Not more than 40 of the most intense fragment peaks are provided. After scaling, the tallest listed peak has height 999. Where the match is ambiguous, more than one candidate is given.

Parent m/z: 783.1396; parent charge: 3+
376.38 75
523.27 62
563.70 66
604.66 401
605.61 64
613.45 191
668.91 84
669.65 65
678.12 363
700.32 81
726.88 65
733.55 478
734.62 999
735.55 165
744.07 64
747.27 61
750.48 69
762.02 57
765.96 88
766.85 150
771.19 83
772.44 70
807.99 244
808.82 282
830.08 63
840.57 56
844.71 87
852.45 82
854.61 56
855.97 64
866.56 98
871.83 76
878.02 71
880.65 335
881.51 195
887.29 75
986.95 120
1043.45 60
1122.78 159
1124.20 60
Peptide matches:
- (+229.16)-AVAGVIDLGTVEIFPIFK(+229.16) [high]
Elemental formula: C107[13C]8H185N21[15N]2O28 | Monoisotopic mass: 2346.3969 Da | Precursor mass error: +0.1 ppm | Share of listed intensity explained: 63% | Bond coverage: 7 of 17 | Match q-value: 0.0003 | Neutral mass: 2346.397 Da
What each peak is:
y1	376.38
y2	523.27
b11-H2O²⁺	604.66
b11²⁺	613.45
b12-H2O²⁺	668.91
b12²⁺	678.12
y4	733.55
b13²⁺	734.62
y11²⁺	747.27
b14²⁺	807.99
y5	880.65
y5+i	881.51
b17²⁺	986.95
y7	1122.78

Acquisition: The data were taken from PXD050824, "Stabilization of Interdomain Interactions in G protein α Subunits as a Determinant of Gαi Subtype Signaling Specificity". The sample analysed here came from Homo sapiens. Proximity-labeling proteomics compared the interaction partners of the closely related G protein subunits Gαi1 and Gαi2 to explain why Gαi1 engages targets such as PDZ-RhoGEF more strongly. Labeled proteins were digested on bead, multiplexed with TMT 11-plex and fractionated, so each run mixes all conditions. The digesting enzyme was trypsin. The measurements used Orbitrap Fusion as the mass spectrometer and CID for fragmentation. The fragment scans are low resolution (about ±0.5 m/z).